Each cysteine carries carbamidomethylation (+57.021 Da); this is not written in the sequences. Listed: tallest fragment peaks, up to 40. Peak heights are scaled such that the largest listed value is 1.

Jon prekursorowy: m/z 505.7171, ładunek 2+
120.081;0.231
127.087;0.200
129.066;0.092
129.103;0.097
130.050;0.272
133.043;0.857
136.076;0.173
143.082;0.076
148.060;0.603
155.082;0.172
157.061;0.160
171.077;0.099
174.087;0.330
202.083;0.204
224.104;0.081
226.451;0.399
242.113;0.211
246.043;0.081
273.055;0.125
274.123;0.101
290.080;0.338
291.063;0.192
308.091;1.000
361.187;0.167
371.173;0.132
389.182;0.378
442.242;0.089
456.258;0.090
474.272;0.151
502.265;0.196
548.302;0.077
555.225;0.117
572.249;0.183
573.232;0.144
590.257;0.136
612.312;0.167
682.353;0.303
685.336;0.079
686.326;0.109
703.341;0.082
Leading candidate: NSPGSFICE, probability 0.99
Modified residues: only the fixed ones
Formula: C42H63N11O16S
Theoretical neutral mass: 1009.4175 Da
Error: +2.1 ppm
Intensity explained: 67%
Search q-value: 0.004
Taxon: Homo sapiens
Precursor neutral mass: 1009.420 Da
Cleavage: one end was not made by the enzyme
Annotated peaks:
m/z 308.091: y2
m/z 133.043: C(cam) immonium
m/z 148.060: y1
m/z 389.182: internal PGSF
m/z 290.080: y2-18
m/z 174.087: a2
m/z 130.050: y1-18
m/z 120.081: F immonium
m/z 242.113: internal SPG
m/z 202.083: b2
m/z 127.087: internal PG-28
m/z 502.265: internal PGSFI
m/z 572.249: b6-18
m/z 155.082: internal PG
m/z 573.232: b6-17
m/z 590.257: b6
m/z 274.123: internal IC
m/z 703.341: b7
m/z 224.104: internal SPG-18
m/z 685.336: b7-18

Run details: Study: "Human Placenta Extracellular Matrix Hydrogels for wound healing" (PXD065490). The sample was obtained from Homo sapiens. Experimental condition: material: decellularized placental extracellular matrix. Peptides were generated by digestion with trypsin. The mass spectrometer used for acquisition was Orbitrap Exploris 480.